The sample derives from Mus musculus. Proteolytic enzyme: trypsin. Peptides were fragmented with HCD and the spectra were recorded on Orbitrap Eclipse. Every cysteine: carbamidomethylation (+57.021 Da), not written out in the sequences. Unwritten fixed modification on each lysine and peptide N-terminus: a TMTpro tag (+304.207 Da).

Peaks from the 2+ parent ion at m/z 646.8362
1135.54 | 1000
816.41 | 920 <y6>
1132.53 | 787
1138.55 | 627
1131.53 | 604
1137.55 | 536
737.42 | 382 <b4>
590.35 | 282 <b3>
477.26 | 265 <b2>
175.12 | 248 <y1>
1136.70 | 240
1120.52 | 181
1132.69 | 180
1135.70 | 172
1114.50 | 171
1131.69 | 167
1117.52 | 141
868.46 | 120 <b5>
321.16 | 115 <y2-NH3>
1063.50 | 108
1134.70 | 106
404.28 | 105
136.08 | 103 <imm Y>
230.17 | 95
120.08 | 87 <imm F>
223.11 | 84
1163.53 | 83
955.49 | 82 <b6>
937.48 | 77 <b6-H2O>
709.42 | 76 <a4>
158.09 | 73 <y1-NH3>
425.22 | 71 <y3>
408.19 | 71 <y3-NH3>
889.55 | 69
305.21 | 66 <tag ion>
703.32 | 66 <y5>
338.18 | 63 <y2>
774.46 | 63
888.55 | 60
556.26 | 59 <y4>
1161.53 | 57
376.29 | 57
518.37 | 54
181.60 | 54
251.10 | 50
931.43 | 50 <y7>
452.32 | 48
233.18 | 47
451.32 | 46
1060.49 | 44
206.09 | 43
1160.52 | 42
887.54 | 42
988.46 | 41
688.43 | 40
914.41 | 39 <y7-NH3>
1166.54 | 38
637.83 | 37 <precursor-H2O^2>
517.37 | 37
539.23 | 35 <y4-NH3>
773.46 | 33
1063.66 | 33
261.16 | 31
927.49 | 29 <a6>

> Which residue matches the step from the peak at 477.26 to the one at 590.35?
Observed difference: 113.09. Matching residue: leucine or isoleucine (L/I). Residue mass: 113.08.

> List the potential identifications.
{"GDLFMSYR": "very strong"}

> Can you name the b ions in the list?
b2, b3, b4, b5 and b6.

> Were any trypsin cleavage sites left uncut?
The peptide contains none.

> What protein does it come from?
Cytosolic purine 5'-nucleotidase (Nt5c2, Q3V1L4), residues 188 to 195.

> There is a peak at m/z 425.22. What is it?
m/z 425.22: y3, the last 3 residues (SYR), charge 1+.